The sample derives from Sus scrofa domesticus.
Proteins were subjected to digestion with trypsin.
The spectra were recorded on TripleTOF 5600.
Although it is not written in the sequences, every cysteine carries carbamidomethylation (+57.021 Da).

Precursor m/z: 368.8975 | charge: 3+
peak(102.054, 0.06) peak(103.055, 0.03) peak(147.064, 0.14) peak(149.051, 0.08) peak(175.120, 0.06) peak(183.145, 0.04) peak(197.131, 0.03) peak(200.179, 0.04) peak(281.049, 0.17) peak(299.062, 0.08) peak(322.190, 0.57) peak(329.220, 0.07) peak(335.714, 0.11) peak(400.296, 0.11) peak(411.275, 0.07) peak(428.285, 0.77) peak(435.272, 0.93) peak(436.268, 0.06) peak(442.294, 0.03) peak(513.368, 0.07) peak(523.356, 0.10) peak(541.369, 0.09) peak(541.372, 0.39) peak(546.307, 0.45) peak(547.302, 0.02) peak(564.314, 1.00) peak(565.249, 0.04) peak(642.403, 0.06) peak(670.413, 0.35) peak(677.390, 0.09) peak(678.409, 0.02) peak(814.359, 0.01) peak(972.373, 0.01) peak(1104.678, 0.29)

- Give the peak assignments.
  175.120,y1
322.190,y2
435.272,y3
564.314,y4
677.390,y5
329.220,b3
428.285,b4
541.372,b5
670.413,b6
335.714,b6 2+
546.307,y4-H2O
523.356,b5-H2O
200.179,a2
400.296,a4
1104.678,precursor
102.054,immonium E

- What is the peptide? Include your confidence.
  KVTVLELFR - 99%

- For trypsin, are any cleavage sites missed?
  n = 1; after K1.

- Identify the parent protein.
  Solute carrier family 2, facilitated glucose transporter member 3 (SLC2A3, O62787), residues 254 to 262.